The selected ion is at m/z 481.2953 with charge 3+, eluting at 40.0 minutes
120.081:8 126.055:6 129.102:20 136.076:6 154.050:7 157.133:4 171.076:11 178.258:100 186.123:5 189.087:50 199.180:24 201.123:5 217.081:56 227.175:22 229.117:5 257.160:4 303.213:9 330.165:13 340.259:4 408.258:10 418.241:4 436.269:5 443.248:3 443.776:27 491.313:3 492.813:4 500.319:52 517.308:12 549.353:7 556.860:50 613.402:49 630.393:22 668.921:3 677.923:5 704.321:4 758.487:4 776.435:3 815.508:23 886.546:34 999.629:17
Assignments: y2+ = 303.213 | y3+ = 418.241 | y4+ = 517.308 | y5+ = 630.393 | y6+ = 758.487 | y7+ = 815.508 | y7++ = 408.258 | y8+ = 886.546 | y8++ = 443.776 | y9+ = 999.629 | y9++ = 500.319 | y10++ = 556.860 | y11++ = 613.402 | y12++ = 677.923 | b2+ = 217.081 | b3+ = 330.165 | b4+ = 443.248 | y1-H2O+ = 129.102 | y9-H2O++ = 491.313 | y12-H2O++ = 668.921 | a2+ = 189.087 | int GK = 186.123 | int II-CO = 199.180 | int II = 227.175 | int AGK = 257.160 | int III = 340.259
Top hit: SEIIIAGKLVDRK
P(correct): 0.99
Modifications: none
Precursor error: -1.6 ppm
Intensity explained: 75%
Species: Homo sapiens
Order taken from the database: R12-K13

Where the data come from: Species: Homo sapiens. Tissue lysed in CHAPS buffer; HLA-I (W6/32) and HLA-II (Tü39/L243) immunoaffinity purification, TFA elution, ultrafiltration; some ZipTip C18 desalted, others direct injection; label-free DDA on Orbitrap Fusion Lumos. The sample: material: brain tumor tissue; clinical group: medulloblastoma; extract: HLA class II immunoprecipitation (Tü39 and L243). There was no protease digestion in this experiment. Measured on Orbitrap Fusion Lumos (HCD).